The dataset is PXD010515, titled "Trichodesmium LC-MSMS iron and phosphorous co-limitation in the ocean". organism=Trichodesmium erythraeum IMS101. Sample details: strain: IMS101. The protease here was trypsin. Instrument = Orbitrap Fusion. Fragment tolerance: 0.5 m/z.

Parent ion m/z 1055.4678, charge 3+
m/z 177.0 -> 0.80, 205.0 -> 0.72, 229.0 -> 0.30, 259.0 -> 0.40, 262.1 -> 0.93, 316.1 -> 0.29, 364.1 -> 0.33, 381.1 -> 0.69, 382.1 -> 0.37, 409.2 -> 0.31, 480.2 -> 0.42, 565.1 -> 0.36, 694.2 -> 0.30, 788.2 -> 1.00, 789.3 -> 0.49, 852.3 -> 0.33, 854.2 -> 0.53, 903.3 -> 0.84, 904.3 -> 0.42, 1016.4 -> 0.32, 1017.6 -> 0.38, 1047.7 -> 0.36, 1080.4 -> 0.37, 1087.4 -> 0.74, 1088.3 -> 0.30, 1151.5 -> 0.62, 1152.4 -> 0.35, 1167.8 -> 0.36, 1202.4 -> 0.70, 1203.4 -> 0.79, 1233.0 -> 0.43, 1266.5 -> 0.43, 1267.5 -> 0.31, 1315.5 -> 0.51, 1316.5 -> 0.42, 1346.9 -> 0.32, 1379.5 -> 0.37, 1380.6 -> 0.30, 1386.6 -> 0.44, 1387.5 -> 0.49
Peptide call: GFGFVEMSSEEEEQKAIDALDSAEWM(ox)GR [90%]
Mods: oxidation on M26
Error: +2.1 ppm
Explained intensity: 39%
Bonds covered: 12 of 27
Species: Trichodesmium erythraeum
Assignments: a2 = 177.0; b2 = 205.0; b3 = 262.1; b4 = 409.2; y4 = 565.1; y5 = 694.2; y7 = 852.3; y15++ = 854.2; y18++ = 1047.7; y9 = 1080.4; y10 = 1151.5; y10 13C = 1152.4; y11 = 1266.5; y11 13C = 1267.5; y12 = 1379.5; y12 13C = 1380.6